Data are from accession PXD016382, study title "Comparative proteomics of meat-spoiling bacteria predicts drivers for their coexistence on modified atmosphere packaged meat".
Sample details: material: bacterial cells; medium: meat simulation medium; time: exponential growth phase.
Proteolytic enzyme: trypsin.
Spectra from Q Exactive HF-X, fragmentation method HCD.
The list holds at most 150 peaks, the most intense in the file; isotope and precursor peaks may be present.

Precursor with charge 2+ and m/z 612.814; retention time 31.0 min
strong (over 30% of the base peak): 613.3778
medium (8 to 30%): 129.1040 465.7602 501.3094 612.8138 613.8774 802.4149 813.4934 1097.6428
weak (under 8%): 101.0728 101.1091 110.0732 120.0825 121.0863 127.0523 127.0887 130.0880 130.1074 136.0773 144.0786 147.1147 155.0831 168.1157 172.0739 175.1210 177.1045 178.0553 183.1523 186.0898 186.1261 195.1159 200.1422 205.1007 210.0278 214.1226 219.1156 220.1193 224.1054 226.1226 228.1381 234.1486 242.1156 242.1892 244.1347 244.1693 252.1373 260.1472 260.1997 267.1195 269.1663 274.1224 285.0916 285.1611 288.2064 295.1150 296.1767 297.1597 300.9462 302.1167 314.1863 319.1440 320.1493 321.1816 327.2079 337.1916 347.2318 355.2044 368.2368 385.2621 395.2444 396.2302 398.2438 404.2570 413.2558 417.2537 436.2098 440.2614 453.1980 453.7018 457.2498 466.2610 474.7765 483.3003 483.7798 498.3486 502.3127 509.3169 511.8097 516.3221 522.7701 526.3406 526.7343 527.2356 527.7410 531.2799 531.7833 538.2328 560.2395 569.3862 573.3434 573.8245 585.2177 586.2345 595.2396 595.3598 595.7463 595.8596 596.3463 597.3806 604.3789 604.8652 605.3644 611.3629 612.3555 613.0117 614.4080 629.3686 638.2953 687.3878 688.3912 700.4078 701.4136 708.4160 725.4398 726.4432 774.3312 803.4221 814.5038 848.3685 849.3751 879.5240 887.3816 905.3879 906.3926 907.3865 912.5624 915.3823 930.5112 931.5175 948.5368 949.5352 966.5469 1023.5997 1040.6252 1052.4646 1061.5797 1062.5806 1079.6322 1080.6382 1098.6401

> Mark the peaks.
precursor 2+ 612.8138, y8 2+ 465.7602, y7 802.4149, y8 930.5112, a2 267.1195, y9 2+ 531.2799, y6 687.3878, y8 2+ M+1 466.2610, y2 288.2064, Y immonium 136.0773, y8 M+1 931.5175, y7 M+1 803.4221, y1 175.1210, y5 573.3434, y8-NH3 2+ 457.2498, y9 2+ M+1 531.7833, b2 295.1150, y6 M+1 688.3912, K immonium 101.1091, y3 417.2537, y4 516.3221, y9-NH3 2+ 522.7701

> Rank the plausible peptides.
1) YMKDNGVEIR | 0.99
Likely also present: NGFGGHAM[Oxidation]DSSK [z=2] - y1 147.1147, b2 172.0739, y2 234.1486, b3 319.1440, y3 321.1816, y4 436.2098, y8 848.3685, y9 905.3879, y10 1052.4646